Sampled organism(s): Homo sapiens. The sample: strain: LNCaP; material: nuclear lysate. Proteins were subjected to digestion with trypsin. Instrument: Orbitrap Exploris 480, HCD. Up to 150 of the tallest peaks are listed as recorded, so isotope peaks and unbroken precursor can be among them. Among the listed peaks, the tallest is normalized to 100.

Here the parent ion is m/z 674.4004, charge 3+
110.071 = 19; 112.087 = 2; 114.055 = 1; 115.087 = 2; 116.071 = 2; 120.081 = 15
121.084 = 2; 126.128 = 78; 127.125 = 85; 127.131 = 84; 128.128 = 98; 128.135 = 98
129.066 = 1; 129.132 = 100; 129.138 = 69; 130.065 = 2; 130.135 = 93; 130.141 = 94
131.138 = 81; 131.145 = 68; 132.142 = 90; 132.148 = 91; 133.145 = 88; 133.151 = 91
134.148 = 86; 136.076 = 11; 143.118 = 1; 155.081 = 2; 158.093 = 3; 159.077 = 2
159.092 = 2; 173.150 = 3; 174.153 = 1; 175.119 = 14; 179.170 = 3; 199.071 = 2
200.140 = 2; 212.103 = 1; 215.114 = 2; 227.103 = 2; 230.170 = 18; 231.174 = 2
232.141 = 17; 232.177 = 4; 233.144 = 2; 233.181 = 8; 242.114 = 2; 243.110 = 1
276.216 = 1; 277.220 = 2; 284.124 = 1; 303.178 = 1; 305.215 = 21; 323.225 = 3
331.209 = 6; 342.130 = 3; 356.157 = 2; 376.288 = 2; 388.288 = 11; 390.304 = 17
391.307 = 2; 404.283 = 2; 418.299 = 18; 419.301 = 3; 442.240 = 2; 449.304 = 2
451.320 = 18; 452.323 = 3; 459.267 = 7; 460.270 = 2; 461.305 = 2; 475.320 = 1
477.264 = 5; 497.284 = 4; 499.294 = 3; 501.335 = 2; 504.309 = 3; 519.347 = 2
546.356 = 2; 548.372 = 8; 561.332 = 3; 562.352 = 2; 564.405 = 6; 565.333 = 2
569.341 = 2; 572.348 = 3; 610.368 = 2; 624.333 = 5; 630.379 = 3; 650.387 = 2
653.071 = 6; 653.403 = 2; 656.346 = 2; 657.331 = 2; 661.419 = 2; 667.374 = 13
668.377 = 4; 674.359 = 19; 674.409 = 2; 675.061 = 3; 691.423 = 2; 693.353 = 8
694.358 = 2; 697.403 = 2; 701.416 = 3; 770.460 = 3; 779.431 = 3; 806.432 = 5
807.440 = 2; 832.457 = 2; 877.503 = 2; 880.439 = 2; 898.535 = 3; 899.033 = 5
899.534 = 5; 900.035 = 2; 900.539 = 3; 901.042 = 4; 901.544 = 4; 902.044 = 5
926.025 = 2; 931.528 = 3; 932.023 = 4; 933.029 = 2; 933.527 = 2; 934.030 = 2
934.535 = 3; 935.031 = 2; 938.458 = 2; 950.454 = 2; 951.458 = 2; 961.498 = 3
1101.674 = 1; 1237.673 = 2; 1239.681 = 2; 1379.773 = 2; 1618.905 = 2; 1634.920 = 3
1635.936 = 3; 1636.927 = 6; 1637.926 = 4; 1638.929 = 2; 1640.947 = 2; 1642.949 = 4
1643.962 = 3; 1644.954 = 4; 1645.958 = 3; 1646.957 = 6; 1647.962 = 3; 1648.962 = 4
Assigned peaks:
129.13 → tag reporter
128.14 → tag reporter
128.13 → tag reporter
130.14 → tag reporter
130.14 → tag reporter
133.15 → tag reporter
132.15 → tag reporter
132.14 → tag reporter
133.15 → tag reporter
134.15 → tag reporter
127.13 → tag reporter
127.13 → tag reporter
131.14 → tag reporter
126.13 → tag reporter
129.14 → tag reporter
131.15 → tag reporter
305.22 → whole tag
451.32 → y1
418.30 → b1
390.30 → a1
564.41 → y2
653.07 → prec-CH4SO^3+
452.32 → y1 13C
630.38 → b3-CH4SO
961.50 → b6-CH4SO
419.30 → b1 13C
701.42 → b4-CH4SO
653.40 → prec-CH4SO^3+ 13C
832.46 → b5-CH4SO
501.34 → b2-CH4SO
391.31 → a1 13C
565.33 → b2
Match: (+304.21)-IM(+15.99)EAMEK(+304.21)LK(+304.21)
Confidence: 85%
Formula: C71[13C]21H160N14[15N]6O24S2; Intensity explained: 78%; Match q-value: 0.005; Organism: Homo sapiens; Residues the ladder does not order: E3-K7